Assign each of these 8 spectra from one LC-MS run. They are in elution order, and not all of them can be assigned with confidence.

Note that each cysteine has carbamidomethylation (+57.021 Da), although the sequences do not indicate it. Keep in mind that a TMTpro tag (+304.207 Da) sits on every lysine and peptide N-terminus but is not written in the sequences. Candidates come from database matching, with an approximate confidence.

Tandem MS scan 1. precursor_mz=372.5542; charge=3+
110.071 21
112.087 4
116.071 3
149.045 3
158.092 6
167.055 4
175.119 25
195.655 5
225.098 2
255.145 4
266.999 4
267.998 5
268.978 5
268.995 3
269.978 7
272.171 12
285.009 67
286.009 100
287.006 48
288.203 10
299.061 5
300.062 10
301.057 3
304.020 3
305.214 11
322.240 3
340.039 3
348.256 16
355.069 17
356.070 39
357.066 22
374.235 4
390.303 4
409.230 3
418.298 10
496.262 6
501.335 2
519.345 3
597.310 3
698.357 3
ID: ITTSHPR, probability 0.99
Peak identities: 110.07 -> imm(H), 112.09 -> imm(R-NH3), 158.09 -> y1-NH3, 175.12 -> y1, 255.15 -> y2-NH3, 272.17 -> y2, 305.21 -> cleaved tag, 390.30 -> a1, 409.23 -> y3, 418.30 -> b1, 496.26 -> y4, 501.34 -> b2-H2O, 519.35 -> b2, 597.31 -> y5, 698.36 -> y6

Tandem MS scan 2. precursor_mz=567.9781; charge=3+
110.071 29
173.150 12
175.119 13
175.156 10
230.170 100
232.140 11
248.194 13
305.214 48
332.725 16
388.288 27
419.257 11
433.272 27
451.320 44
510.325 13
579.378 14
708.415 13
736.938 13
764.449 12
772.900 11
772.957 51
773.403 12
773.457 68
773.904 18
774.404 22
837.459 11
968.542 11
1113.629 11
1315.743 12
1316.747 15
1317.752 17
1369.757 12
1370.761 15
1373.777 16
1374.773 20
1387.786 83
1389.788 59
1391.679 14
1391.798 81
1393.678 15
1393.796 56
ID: NMSSAGADGRK, probability 0.90
Peak identities: 305.21 -> cleaved tag, 332.73 -> y3^2, 419.26 -> b1, 451.32 -> y1

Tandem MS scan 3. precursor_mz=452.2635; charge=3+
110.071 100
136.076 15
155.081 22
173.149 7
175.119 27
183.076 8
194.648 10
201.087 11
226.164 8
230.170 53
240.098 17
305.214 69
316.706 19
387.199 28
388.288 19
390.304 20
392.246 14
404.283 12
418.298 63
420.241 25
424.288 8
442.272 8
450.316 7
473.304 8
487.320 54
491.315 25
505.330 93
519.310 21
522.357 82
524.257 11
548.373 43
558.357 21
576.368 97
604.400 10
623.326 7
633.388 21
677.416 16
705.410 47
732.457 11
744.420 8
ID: VSLQVHPDR, probability 0.99
Peak identities: 110.07 -> imm(H), 175.12 -> y1, 305.21 -> cleaved tag, 387.20 -> y3, 404.28 -> b1, 473.30 -> b2-H2O, 491.32 -> b2, 524.26 -> y4, 604.40 -> b3, 623.33 -> y5, 732.46 -> b4

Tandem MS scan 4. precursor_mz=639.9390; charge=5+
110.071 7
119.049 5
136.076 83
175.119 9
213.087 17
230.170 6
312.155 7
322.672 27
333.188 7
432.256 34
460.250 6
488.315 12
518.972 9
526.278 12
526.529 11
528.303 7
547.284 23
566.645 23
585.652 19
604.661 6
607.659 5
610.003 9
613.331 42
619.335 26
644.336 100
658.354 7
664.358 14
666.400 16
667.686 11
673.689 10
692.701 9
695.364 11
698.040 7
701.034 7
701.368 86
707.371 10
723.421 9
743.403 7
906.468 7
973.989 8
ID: KTHIQDNHDGTYTVAYVPDVTGR, probability 0.99
Peak identities: 110.07 -> imm(H), 136.08 -> imm(Y), 175.12 -> y1, 213.09 -> int. PD, 312.16 -> int. VPD, 322.67 -> y6^2, 333.19 -> y3, 432.26 -> y4, 488.32 -> b3^2, 528.30 -> b8^3, 547.28 -> y5, 566.65 -> b9^3, 585.65 -> b10^3, 619.34 -> b11^3, 644.34 -> y6, 666.40 -> b6^2, 673.69 -> b12^3, 707.37 -> b13^3, 723.42 -> b7^2, 743.40 -> y7, 906.47 -> y8

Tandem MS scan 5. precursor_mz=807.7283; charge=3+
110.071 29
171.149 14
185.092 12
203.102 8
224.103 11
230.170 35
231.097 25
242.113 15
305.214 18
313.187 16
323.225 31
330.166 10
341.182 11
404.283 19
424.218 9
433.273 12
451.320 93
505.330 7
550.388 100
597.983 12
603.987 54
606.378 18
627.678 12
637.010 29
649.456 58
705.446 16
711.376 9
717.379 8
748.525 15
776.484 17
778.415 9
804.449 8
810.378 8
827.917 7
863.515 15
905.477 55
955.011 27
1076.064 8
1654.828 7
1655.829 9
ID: QQQEEDEQETAALLEEAR, probability 0.60
Peak identities: 305.21 -> cleaved tag, 433.27 -> b1

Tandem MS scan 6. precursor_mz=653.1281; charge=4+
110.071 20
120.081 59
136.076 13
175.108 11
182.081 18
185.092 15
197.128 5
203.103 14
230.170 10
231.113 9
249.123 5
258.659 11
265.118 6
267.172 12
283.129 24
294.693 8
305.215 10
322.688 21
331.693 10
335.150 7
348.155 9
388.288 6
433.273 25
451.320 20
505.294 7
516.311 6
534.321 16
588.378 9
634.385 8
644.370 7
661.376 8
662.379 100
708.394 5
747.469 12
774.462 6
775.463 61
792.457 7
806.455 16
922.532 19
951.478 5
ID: AEITGPDGTRLPVPVVDHK, probability 0.90
Peak identities: 110.07 -> imm(H), 294.69 -> y2^2, 305.22 -> cleaved tag, 451.32 -> y1, 505.29 -> b2, 588.38 -> y2, 708.39 -> b11^2, 774.46 -> y11-NH3^2, 806.46 -> b13^2

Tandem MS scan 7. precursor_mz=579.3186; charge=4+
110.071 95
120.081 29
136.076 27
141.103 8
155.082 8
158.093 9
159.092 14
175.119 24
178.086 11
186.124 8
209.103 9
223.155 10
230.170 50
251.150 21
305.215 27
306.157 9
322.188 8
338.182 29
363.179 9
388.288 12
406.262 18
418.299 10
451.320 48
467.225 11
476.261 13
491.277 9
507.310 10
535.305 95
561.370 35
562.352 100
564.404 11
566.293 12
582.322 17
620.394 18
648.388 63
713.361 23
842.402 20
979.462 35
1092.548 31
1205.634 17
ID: TELVGPAHLIHEFVEYR, probability 0.99
Peak identities: 110.07 -> imm(H), 120.08 -> imm(F), 136.08 -> imm(Y), 155.08 -> int. GP, 158.09 -> y1-NH3, 175.12 -> y1, 209.10 -> int. AH, 223.16 -> int. HL-CO, 251.15 -> int. HL, 305.22 -> cleaved tag, 306.16 -> int. PAH, 322.19 -> int. AHL, 338.18 -> y2, 363.18 -> int. GPAH, 406.26 -> b1, 467.23 -> y3, 507.31 -> a2, 535.31 -> b2, 566.29 -> y4, 620.39 -> a3, 648.39 -> b3, 713.36 -> y5, 842.40 -> y6, 979.46 -> y7, 1092.55 -> y8, 1205.63 -> y9

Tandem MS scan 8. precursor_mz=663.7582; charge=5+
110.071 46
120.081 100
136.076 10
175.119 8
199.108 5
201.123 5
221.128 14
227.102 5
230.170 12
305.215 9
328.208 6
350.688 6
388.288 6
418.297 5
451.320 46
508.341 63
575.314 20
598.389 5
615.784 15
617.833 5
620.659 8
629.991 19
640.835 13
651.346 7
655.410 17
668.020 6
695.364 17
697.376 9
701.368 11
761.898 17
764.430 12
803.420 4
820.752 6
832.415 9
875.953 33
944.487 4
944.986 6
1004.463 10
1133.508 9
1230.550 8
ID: RFESIPDMLELDHLTVSGDVTFGK, probability 0.90
Peak identities: 110.07 -> imm(H), 120.08 -> imm(F), 201.12 -> int. SI, 305.22 -> cleaved tag, 328.21 -> y3^2, 451.32 -> y1, 508.34 -> y2, 575.31 -> b7^2, 629.99 -> b13^3, 640.84 -> b8^2, 655.41 -> y3, 697.38 -> b9^2, 701.37 -> b15^3, 761.90 -> b10^2, 820.75 -> b19^3, 875.95 -> b12^2, 944.49 -> b13^2, 944.99 -> b13^2 iso1

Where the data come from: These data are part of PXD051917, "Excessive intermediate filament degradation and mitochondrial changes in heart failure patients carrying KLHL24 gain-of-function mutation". Taxon: Homo sapiens. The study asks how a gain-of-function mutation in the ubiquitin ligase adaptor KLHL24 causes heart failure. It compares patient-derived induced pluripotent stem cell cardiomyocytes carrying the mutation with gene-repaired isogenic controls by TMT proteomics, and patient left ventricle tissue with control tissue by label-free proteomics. Proteolysis was carried out with trypsin. Fragment spectra were generated by HCD and measured on Orbitrap Exploris 480.